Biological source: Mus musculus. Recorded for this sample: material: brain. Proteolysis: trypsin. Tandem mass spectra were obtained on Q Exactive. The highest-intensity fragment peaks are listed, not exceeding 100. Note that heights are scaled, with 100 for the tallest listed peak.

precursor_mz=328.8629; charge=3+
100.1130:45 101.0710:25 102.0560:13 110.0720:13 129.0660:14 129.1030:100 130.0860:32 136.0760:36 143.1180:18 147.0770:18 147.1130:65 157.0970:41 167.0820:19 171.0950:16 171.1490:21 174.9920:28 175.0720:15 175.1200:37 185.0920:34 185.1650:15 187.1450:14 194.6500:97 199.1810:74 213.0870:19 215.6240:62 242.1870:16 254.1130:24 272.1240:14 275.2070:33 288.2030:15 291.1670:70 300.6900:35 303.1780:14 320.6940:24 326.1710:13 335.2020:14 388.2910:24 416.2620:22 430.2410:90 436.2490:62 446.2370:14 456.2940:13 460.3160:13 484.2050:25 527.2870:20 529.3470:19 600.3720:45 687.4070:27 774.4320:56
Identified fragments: 129.10: y1-H2O; 130.09: y1-NH3; 147.11: y1; 194.65: y3²⁺; 254.11: internal-PSS-H2O; 272.12: internal-PSS; 275.21: y2; 291.17: y8³⁺; 300.69: y5²⁺; 326.17: internal-PDL; 335.20: y6-H2O²⁺; 388.29: y3; 436.25: y8²⁺; 484.21: internal-PSSPD; 600.37: y5; 687.41: y6; 774.43: y7
Potential peptides: {"IPSSPDLKK": 0.99}
Mods: none
Calculated mass: 983.5651 Da
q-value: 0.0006